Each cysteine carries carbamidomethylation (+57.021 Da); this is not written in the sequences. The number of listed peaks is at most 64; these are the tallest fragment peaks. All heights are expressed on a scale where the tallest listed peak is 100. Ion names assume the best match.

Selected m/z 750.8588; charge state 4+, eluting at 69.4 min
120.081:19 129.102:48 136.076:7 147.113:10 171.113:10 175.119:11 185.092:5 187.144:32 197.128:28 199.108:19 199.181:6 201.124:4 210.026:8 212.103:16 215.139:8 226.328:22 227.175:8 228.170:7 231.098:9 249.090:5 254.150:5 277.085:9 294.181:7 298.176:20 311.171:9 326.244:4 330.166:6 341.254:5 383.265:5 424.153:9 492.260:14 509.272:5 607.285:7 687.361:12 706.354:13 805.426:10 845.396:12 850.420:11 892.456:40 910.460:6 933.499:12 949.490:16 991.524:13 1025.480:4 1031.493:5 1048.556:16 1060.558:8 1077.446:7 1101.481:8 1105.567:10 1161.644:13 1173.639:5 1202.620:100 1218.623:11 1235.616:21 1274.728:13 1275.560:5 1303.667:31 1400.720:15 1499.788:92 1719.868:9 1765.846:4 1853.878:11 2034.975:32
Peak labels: y1 +K at 147.113, y2 +F at 294.181, y7 at 910.460, y8 +D at 1025.480, y10 +PL at 1235.616, y16 at 1853.878, b2 +M(ox)E at 277.085, b3 +F at 424.153, y1-18 at 129.102, a2 at 249.090, Imm-F at 120.081
Best match: M(ox)EFPEQQKLPSSFAEPLDKEETEFK [90%]
Molecular formula: C134H202N30O46S; Monoisotopic mass: 2999.4110 Da; Bond coverage: 8 of 24; From protein: Microtubule-associated protein 2 (Map2, P15146); Residues: 159-183; Organism: Rattus norvegicus; Observed mass: 2999.406 Da; Residues the ladder does not order: M1-E2, P4-L9, P10-E15, P16-L17, K19-E23

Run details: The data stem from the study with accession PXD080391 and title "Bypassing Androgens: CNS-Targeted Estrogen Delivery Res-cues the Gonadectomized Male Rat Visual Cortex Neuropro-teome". Sampled organism(s): Rattus norvegicus. The sample: strain: Brown Norway; material: visual cortex. Peptides were generated by digestion with trypsin. Instrument = Orbitrap Exploris 480.